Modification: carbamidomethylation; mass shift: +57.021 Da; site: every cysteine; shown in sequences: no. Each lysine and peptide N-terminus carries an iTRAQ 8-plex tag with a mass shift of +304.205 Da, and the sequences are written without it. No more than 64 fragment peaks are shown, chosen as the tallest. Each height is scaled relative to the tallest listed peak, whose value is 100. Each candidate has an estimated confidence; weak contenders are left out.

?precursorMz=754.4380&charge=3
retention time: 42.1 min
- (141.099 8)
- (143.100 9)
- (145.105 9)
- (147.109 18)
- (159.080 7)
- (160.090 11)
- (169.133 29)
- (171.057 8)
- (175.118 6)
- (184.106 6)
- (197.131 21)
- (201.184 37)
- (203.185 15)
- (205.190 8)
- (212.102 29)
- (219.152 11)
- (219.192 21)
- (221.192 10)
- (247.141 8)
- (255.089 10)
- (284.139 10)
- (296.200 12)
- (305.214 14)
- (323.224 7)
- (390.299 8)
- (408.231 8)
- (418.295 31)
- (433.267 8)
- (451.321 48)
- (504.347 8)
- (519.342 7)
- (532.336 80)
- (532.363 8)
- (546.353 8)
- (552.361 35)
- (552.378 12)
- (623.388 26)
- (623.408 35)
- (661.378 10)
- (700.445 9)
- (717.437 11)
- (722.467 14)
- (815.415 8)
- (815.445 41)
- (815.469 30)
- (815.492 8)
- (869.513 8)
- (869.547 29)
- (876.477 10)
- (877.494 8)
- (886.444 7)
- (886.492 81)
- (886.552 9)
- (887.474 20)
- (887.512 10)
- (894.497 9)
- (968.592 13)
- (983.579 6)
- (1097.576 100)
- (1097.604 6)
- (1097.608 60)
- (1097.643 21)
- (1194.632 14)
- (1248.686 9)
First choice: LNPADAPNPVVFVATK
Chance of being right: 0.99
Modifications: only the fixed ones | Molecular formula: C90[13C]14H169N25[15N]2O28 | Monoisotopic mass: 2260.3041 Da | Precursor error: -5.3 ppm | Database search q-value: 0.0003 | Source protein: Metastasis-associated protein MTA2 (Mta2, Q9R190) | Position in protein: 596-611 | Residues the ladder does not order: P3-D5, P7-N8
Fragment ions: internal NP-CO at 184.106, internal NP at 212.102, internal VF at 247.141, a1 at 390.299, b1 at 418.295, y1 at 451.321, a2 at 504.347, b2 at 532.336, y2 at 552.361, y3 at 623.408, y4 at 722.467, b5 at 815.445, y5 at 869.547, b6 at 886.492, y6 at 968.592, b8 at 1097.576, b9 at 1194.632

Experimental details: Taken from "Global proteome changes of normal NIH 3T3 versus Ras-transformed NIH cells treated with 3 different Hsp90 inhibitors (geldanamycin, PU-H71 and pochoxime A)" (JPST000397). The sample is from Mus musculus. Recorded for this sample: material: cultured fibroblast cells; time: 24 h treatment; medium: DMEM with 10% fetal bovine serum; mixed in run: normal NIH-3T3 and Ras-transformed NIH-3T3 cells treated with vehicle (DMSO), geldanamycin, PU-H71 or pochoxime A. The digestion used trypsin. Instrument of acquisition: TripleTOF 5600.